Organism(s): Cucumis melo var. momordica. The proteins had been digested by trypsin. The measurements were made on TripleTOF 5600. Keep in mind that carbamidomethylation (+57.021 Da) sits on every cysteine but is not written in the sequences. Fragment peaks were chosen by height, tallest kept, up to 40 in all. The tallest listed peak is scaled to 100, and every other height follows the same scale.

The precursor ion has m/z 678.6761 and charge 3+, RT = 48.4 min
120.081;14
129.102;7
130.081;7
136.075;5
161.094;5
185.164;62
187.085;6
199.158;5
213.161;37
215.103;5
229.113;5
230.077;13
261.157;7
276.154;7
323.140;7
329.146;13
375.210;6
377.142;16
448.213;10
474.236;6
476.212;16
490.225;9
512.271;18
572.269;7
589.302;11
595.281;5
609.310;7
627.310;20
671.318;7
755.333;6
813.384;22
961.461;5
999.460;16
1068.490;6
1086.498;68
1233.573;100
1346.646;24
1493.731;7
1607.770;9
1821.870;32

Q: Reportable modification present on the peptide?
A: Negative.

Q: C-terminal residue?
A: Lysine, i.e. K.

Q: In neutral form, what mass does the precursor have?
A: 2033.006 Da, which is the difference m/z − 1.00728 multiplied by 3.

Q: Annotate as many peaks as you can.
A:
276.154  y2
627.310  y5
813.384  y6
999.460  y7
1086.498  y8
1233.573  y9
1346.646  y10
1493.731  y11
1607.770  y12
1821.870  y14
213.161  b2
129.102  y1-H2O
609.310  y5-H2O
1068.490  y8-H2O
185.164  a2
215.103  internal VD
230.077  internal DN
329.146  internal VDN
476.212  internal VDNF
120.081  F immonium

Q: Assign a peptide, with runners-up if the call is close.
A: LVVDNFLFSWWDHVEK, 99%

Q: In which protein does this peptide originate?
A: isopentenyl-diphosphate Delta-isomerase (E6C27_scaffold270G001060, A0A5A7T9F7), residues 204 to 219; the same sequence is also encoded elsewhere (other genes: 1).